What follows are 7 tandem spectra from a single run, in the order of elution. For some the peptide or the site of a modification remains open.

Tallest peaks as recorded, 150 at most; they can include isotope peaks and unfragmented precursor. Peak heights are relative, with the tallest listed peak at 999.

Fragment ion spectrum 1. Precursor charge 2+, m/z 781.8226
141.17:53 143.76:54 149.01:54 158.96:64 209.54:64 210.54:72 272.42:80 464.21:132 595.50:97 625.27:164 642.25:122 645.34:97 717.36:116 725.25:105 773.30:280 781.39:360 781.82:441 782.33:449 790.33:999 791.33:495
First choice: VYEDEHPNDDSSR 60%
Fragment annotation: y7 790.33 | y7 M+1 791.33 | p²⁺ 781.82 | b6 773.30 | y4 464.21 | b11-H2O²⁺ 642.25

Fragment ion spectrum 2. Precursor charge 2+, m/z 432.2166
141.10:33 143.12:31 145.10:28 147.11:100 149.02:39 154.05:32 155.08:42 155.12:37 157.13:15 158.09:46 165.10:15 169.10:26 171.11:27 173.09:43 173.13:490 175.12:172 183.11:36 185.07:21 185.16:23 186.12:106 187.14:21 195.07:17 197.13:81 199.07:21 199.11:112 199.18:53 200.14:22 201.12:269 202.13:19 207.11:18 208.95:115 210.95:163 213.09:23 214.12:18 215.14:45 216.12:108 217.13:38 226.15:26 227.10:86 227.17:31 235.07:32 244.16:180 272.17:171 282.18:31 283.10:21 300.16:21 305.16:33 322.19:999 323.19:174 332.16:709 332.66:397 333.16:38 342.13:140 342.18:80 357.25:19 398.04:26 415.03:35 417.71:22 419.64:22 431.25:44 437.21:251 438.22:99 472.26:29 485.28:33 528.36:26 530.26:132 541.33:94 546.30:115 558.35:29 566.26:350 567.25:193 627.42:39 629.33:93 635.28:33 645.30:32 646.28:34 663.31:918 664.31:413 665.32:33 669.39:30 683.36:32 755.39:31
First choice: VTPEDFR 99%
Fragment annotation: y2 322.19 | y5 663.31 | y5²⁺ 332.16 | a2 173.13 | y5 M+1 664.31 | y5²⁺ M+1 332.66 | y4 566.26 | b2 201.12 | y3 437.21 | y2 M+1 323.19 | y1 175.12 | internal PED 342.13 | internal TP 199.11 | y3 M+1 438.22 | internal PE 227.10 | y1-NH3 158.09 | b2-H2O 183.11 | y5-NH3 646.28 | y2-NH3 305.16 | y5 M+2 665.32 | y5-H2O 645.30 | internal TP-CO 171.11 | b2 M+1 202.13

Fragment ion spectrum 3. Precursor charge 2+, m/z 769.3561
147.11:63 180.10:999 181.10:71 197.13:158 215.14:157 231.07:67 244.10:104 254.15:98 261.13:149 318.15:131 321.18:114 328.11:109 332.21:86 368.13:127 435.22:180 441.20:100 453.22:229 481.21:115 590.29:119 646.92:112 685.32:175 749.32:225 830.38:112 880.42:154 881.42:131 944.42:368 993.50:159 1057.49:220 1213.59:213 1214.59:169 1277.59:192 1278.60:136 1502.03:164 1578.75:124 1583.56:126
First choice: LM[+15.9949]GYINM[+15.9949]TFNSSK 99%
Fragment annotation: y8 944.42 | a4 453.22 | y9 1057.49 | y11-CH4SO 1213.59 | y11 1277.59 | y4 435.22 | y11-CH4SO M+1 1214.59 | y9-CH4SO 993.50 | b2-CH4SO 197.13 | y8-CH4SO 880.42 | b2 261.13 | y11 M+1 1278.60 | y8-CH4SO M+1 881.42 | b3 318.15 | internal M[+15.9949]GY 368.13 | b4 481.21 | y3 321.18 | y7 830.38 | b3-CH4SO 254.15 | y1 147.11

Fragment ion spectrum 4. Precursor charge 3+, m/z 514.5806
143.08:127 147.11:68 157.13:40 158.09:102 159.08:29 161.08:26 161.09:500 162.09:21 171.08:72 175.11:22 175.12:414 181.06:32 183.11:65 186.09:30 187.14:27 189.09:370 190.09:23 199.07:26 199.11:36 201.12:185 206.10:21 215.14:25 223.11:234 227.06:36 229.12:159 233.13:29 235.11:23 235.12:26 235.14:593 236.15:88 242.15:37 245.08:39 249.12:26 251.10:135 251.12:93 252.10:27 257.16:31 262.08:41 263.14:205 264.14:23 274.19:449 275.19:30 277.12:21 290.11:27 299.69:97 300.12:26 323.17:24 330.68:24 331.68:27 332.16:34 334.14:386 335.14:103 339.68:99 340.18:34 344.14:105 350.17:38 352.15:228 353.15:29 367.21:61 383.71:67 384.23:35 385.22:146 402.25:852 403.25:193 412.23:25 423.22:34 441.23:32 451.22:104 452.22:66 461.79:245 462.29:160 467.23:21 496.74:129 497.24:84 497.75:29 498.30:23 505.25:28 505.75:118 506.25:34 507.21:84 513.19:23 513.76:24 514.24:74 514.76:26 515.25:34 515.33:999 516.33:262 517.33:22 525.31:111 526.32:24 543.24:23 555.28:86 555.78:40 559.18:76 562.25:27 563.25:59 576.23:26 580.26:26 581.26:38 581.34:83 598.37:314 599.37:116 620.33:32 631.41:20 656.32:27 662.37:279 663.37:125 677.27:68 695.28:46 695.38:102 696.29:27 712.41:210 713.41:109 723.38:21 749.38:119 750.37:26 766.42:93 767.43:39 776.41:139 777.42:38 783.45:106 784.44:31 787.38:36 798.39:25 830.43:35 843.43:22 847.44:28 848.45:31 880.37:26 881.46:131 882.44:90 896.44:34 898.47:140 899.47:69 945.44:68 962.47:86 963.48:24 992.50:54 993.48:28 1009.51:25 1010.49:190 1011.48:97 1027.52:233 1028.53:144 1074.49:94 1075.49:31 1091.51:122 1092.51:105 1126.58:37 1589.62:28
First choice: TSYVEDANM[+15.9949]LQVR 99%
Fragment annotation: y3 402.25 | internal YV-CO 235.14 | a2 161.09 | y2 274.19 | y1 175.12 | b3-H2O 334.14 | b2 189.09 | y5-CH4SO 598.37 | y5 662.37 | y9-CH4SO 1027.52 | b3 352.15 | y6-CH4SO 712.41 | internal YV 263.14 | y3 M+1 403.25 | internal VE-CO 201.12 | internal VE 229.12 | y3-NH3 385.22 | y9-CH4SO M+1 1028.53 | y8-CH4SO 898.47 | y6 776.41 | y5 M+1 663.37 | y9 1091.51 | y5-CH4SO M+1 599.37 | y6-CH4SO M+1 713.41 | y7-CH4SO 783.45 | y9 M+1 1092.51 | internal VED 344.14 | b4 451.22 | b3-H2O M+1 335.14 | y1-NH3 158.09 | y5-CH4SO²⁺ 299.69 | y9-NH3 1074.49 | internal YV-CO M+1 236.15 | y8 962.47 | internal YVED 507.21 | b2-H2O 171.08 | y8-CH4SO M+1 899.47 | b6-H2O 677.27 | y8-NH3 945.44 | b6 695.28 | internal NM[+15.9949] 262.08 | internal ED 245.08 | internal SYV 350.17 | y6 M+1 777.42 | internal LQ 242.15 | y10-CH4SO 1126.58 | internal ED-H2O 227.06 | a4 423.22 | internal SYV-H2O 332.16 | y7-CH4SO M+1 784.44 | y9-NH3 M+1 1075.49 | y2-NH3 257.16 | internal AN 186.09 | y2 M+1 275.19 | b3 M+1 353.15 | y7 847.44 | b5-H2O 562.25 | y5²⁺ 331.68 | b8 880.37 | b5 580.26 | y8 M+1 963.48 | y5-NH3²⁺ 323.17 | y4-NH3 498.30 | internal YV M+1 264.14 | b2 M+1 190.09 | a2 M+1 162.09

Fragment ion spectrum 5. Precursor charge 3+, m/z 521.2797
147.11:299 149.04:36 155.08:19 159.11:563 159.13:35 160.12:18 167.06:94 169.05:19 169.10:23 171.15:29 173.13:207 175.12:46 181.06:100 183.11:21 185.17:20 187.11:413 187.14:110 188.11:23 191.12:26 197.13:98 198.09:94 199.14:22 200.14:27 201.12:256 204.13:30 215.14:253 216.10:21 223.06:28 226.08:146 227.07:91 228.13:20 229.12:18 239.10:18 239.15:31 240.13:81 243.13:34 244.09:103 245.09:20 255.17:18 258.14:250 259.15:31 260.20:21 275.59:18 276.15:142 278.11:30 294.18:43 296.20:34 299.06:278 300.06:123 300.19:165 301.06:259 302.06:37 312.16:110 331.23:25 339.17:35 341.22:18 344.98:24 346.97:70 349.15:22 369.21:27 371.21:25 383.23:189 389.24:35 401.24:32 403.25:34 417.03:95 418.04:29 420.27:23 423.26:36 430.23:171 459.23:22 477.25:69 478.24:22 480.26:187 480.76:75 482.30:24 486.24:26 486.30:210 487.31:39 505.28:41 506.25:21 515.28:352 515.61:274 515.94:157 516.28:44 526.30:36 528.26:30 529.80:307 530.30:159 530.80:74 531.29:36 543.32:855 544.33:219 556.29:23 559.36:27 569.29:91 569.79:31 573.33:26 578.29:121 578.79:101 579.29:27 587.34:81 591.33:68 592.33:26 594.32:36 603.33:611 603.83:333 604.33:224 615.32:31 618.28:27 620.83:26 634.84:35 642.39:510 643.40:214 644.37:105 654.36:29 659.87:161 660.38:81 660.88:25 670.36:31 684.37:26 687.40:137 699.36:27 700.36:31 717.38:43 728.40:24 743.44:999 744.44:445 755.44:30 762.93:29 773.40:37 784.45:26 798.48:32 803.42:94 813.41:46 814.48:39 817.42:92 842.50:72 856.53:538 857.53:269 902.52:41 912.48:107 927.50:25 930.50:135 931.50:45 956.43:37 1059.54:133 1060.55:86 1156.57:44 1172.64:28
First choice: QDIFVRPDTTLEK 99%
Fragment annotation: y10²⁺ 603.33 | p-H2O³⁺ 515.28 | y10²⁺ M+1 603.83 | y9²⁺ 529.80 | y1 147.11 | p-H2O³⁺ M+1 515.61 | y2-H2O 258.14 | y10²⁺ M+2 604.33 | y8²⁺ 480.26 | y11²⁺ 659.87 | y9²⁺ M+1 530.30 | p-H2O³⁺ M+2 515.94 | b2-H2O 226.08 | y2 276.15 | b10-H2O²⁺ 578.29 | b2 244.09 | b10-H2O²⁺ M+1 578.79 | y7 803.42 | b2-NH3 227.07 | y11²⁺ M+1 660.38 | y8²⁺ M+1 480.76 | y9²⁺ M+2 530.80 | b8-H2O²⁺ 477.25 | y5 591.33 | p-H2O³⁺ M+3 516.28 | b10-NH3 1156.57 | y12²⁺ 717.38 | y10-H2O²⁺ 594.32 | b3-H2O 339.17 | b11-H2O²⁺ 634.84 | internal FVR 403.25 | y2-H2O M+1 259.15 | b9-NH3²⁺ 528.26 | b10-H2O²⁺ M+2 579.29 | b12-H2O²⁺ 699.36 | b4-H2O 486.24 | y5 M+1 592.33 | y11²⁺ M+2 660.88 | b6-H2O²⁺ 371.21 | a2 216.10

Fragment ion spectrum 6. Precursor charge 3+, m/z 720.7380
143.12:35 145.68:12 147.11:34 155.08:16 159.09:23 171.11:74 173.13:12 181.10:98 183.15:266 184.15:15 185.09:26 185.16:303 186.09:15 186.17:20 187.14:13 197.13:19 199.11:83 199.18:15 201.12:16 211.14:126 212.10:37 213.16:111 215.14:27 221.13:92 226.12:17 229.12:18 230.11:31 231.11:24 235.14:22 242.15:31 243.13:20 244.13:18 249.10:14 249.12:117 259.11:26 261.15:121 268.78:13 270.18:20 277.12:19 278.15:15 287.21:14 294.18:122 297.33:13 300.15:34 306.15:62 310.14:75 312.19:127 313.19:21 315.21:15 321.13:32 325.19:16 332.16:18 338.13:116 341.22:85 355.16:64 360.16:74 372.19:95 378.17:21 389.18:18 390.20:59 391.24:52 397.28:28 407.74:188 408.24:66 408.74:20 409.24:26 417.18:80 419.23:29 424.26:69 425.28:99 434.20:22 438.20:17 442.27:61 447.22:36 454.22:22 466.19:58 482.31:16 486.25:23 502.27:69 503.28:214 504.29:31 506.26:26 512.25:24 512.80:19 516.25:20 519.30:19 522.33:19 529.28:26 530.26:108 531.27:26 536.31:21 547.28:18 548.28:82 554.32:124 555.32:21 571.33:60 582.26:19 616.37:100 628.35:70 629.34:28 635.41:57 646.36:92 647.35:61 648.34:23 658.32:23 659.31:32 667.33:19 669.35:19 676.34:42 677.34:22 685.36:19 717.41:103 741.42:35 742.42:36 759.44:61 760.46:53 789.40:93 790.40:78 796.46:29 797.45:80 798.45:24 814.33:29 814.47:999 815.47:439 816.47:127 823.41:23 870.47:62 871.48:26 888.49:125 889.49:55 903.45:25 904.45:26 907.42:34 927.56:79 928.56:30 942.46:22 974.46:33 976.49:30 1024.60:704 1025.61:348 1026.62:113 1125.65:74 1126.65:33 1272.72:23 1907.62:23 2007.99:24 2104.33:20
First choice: VIQTFGIEFTPLPTILENK 99%
Fragment annotation: y7 814.47 | y9 1024.60 | y7 M+1 815.47 | y9 M+1 1025.61 | a2 185.16 | internal PL-CO 183.15 | y4 503.28 | y7²⁺ 407.74 | internal TPL 312.19 | y7 M+2 816.47 | internal PL 211.14 | b8 888.49 | y10-H2O²⁺ 554.32 | internal TPL-H2O 294.18 | y2 261.15 | internal TF 249.12 | y9 M+2 1026.62 | b2 213.16 | y6 717.41 | y5 616.37 | internal LPTI 425.28 | internal TP-H2O 181.10 | y3-H2O 372.19 | internal TF-CO 221.13 | b6 646.36 | b3 341.22 | internal TP 199.11 | y7-NH3 797.45 | y8 927.56 | internal GI 171.11 | internal EFT-H2O 360.16 | y10 1125.65 | b6-H2O 628.35 | b4-H2O 424.26 | y7²⁺ M+1 408.24 | b8-H2O 870.47 | internal TFG 306.15 | b6 M+1 647.35 | b7 759.44 | b4 442.27 | b5-H2O 571.33 | y3 390.20 | internal PLPTIL 635.41 | b8 M+1 889.49 | internal QT-H2O 212.10 | internal FGIE 447.22 | internal GI-CO 143.12 | b7-H2O 741.42 | y1 147.11 | internal GIE 300.15 | y10 M+1 1126.65 | internal IQ 242.15 | y4 M+1 504.29 | internal QT 230.11 | y8 M+1 928.56 | y7-H2O 796.46 | internal TFGI 419.23 | internal TI 215.14 | internal EF-H2O 259.11 | b8-H2O M+1 871.48 | internal TPLP 409.24 | internal TF-H2O 231.11 | y7-NH3 M+1 798.45 | y4-NH3 486.25 | y11 1272.72 | internal QTFG 434.20 | internal EFT 378.17 | internal TPL M+1 313.19 | internal IE 243.13 | a2 M+1 186.17 | y7²⁺ M+2 408.74 | internal PLPTI 522.33 | y9²⁺ 512.80 | internal TI-H2O 197.13 | internal EF 277.12 | y2-NH3 244.13 | internal PL-CO M+1 184.15 | internal TI-CO 187.14

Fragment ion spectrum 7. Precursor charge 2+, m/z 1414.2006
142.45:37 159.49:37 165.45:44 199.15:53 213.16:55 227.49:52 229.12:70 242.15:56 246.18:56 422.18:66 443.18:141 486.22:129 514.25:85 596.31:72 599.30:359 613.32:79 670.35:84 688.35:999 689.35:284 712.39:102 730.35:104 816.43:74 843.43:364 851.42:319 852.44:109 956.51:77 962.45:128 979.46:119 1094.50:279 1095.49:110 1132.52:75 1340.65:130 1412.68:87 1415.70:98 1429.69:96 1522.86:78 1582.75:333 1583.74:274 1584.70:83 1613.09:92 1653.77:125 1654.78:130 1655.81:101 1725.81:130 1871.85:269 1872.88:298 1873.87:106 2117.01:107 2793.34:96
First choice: VEEQIIMIFAAGNAFVDQYPETDVK 99%
Fragment annotation: y6 688.35 | b7 843.43 | b5 599.30 | y14 1582.75 | y7 851.42 | y6 M+1 689.35 | y9 1094.50 | y14 M+1 1583.74 | y17 1871.85 | internal PETD 443.18 | y11 1340.65 | y15 M+1 1654.78 | b4 486.22 | y8-NH3 962.45 | y15 1653.77 | y8 979.46 | b6 712.39 | y6-H2O 670.35 | b8 956.51 | b2 229.12 | internal QI 242.15 | y2 246.18

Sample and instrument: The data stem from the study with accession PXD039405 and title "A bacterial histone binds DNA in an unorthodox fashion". Recorded for this sample: organism: Bdellovibrio bacteriovorus; material: cells; extract: whole cell extract; method: Q Exactive, HCD, 120 min gradient. The proteins were cleaved with trypsin. Fragmentation: HCD.